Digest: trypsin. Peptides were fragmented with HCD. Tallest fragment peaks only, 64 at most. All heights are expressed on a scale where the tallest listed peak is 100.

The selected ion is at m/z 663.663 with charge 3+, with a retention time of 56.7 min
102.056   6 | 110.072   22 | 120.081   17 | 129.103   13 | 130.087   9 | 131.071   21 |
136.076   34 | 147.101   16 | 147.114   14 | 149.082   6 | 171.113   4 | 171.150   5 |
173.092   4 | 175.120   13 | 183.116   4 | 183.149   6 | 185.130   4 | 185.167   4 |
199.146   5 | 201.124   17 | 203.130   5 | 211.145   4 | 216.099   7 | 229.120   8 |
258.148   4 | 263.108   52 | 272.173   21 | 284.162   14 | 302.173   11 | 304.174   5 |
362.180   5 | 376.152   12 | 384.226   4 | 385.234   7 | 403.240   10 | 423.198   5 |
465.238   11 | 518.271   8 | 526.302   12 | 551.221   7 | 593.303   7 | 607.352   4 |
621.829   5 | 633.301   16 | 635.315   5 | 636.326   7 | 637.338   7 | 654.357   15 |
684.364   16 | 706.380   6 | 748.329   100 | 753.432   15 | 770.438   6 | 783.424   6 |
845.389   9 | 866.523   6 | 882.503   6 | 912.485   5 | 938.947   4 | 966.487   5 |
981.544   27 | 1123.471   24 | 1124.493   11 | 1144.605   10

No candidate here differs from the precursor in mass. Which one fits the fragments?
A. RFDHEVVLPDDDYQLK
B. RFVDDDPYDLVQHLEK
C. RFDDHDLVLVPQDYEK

B

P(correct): 99%
Peak assignments: 102.056: E immonium, 110.072: H immonium, 120.081: F immonium, 129.103: y(1)-H2O, 130.087: y(1)-NH3, 136.076: Y immonium, 147.114: y(1), 201.124: int DL-CO, 229.120: int DL, 258.148: y(2)-H2O, 304.174: b(2), 376.152: int DPY, 385.234: b(3)-H2O, 403.240: b(3), 423.198: b(7) 2+, 518.271: b(4), 526.302: y(4), 633.301: b(5), 637.338: y(5)-NH3, 654.357: y(5), 748.329: b(6), 753.432: y(6), 845.389: b(7), 866.523: y(7), 981.544: y(8), 1123.471: b(9), 1144.605: y(9)